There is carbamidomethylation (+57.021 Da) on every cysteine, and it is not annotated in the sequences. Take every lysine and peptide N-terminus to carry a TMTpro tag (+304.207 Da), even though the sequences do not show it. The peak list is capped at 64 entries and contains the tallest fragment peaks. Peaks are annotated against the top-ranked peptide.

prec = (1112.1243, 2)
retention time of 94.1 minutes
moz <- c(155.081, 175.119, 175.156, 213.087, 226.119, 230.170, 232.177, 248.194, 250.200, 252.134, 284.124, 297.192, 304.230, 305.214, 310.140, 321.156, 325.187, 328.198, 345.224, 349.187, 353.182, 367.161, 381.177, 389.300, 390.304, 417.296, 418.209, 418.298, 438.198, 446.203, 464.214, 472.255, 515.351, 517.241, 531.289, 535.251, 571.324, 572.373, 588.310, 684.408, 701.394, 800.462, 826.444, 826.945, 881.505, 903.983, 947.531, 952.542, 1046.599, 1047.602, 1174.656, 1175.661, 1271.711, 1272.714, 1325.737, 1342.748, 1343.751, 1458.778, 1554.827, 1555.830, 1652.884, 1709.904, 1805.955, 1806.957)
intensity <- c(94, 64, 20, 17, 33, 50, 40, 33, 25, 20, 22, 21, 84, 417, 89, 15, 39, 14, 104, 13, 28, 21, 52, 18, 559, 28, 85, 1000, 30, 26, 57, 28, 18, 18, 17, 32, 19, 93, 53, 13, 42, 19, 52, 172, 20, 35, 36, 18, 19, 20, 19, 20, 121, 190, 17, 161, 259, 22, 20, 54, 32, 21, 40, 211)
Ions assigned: int. PG at 155.081, y1 at 175.119, int. PD at 213.087, int. APG at 226.119, int. PGP at 252.134, int. PDA at 284.124, intact tag at 305.214, int. PPD at 310.140, int. PGAV at 325.187, y3-NH3 at 328.198, y3 at 345.224, int. PGPP at 349.187, int. GPPD at 367.161, int. PPDA at 381.177, a1 at 390.304, b1 at 418.298, int. PDAPG at 438.198, int. PGPPD at 464.214, int. PGAVF at 472.255, b2 at 515.351, y5 at 531.289, int. PGPPDA at 535.251, int. PGAVFV at 571.324, b3 at 572.373, y6 at 588.310, y7 at 701.394, y8 at 800.462, y17++ at 826.444, b6 at 881.505, y9 at 947.531, b7 at 952.542, y10 at 1046.599, y10 iso1 at 1047.602, y12 at 1174.656, y12 iso1 at 1175.661, y13 at 1271.711, y14 at 1342.748, y14 iso1 at 1343.751, y16 at 1554.827, y19 at 1805.955
Plausible peptides: {"LPGPPDAPGAVFVLGGEGLR": "99%"}
Modifications: only the fixed ones
Chemical formula: C96[13C]7H164N24[15N]2O28
Precursor error: -2.0 ppm
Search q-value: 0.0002
Measured neutral mass: 2222.234 Da

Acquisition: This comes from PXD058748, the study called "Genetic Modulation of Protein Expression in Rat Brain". Origin (species): Rattus norvegicus. Proteins were subjected to digestion with trypsin. These are HCD spectra acquired on Orbitrap Fusion.